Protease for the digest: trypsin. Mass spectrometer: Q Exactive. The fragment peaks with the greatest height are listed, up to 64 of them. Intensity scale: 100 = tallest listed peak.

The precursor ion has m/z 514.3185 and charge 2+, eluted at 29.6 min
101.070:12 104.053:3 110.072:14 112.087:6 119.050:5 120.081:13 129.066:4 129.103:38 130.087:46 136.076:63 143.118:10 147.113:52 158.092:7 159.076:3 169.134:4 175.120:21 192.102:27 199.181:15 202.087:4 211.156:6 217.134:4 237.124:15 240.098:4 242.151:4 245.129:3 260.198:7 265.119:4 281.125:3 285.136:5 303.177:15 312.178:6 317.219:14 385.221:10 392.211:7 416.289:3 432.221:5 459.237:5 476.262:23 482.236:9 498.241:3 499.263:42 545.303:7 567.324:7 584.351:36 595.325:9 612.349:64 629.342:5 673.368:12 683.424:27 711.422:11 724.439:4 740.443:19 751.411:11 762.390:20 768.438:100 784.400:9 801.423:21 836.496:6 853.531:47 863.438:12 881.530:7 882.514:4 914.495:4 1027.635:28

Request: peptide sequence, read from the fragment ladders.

The precursor sits at m/z 514.3185 with charge 2+, so the neutral mass is 1026.622 Da.

y ladder as read from the C-terminus, with water plus a proton (19.018) as the base:
y1 147.113: +128.095 = K
y2 260.198: +113.085 = L/I
y3 317.219: +57.021 = G
y4 416.289: +99.070 = V
Step from the final y ion to the whole peptide (MH+): 611.34 = a gap of unknown composition

b series, read from the N-terminus, starting from a proton (1.007):
b ion 385.221: +384.214 = a gap of unknown composition
b ion 499.263: +114.042 = N
b ion 612.349: +113.086 = L/I
b ion 711.422: +99.073 = V
b ion 768.438: +57.016 = G
b ion 881.530: +113.092 = L/I
The last b ion falls 128.09 short of MH+ minus water, which corresponds to K

Reading, N- to C-terminus: (384.214 Da)NLVGLK (unresolved stretches are given as masses). Any L could be I.

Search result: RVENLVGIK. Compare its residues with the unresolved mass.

RVE accounts for the 384.214 gap (calc. 384.212).
Its calculated mass is 1026.619 Da, and the precursor gives 1026.622.

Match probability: 99%
Peak annotations: [(112.087, "immonium R-NH3"), (129.103, "y1-H2O"), (130.087, "y1-NH3"), (147.113, "y1"), (260.198, "y2"), (317.219, "y3"), (385.221, "b3"), (416.289, "y4"), (482.236, "b4-NH3"), (499.263, "b4"), (584.351, "a5"), (595.325, "b5-NH3"), (612.349, "b5"), (683.424, "a6"), (711.422, "b6"), (740.443, "a7"), (751.411, "b7-NH3"), (768.438, "b7"), (853.531, "a8"), (881.530, "b8"), (1027.635, "precursor")]
Likely co-fragmented peptide: IIQQLEQR [z=2] - y1 175.120, y2 303.177, y3 432.221, y4 545.303, y5 673.368, y6 801.423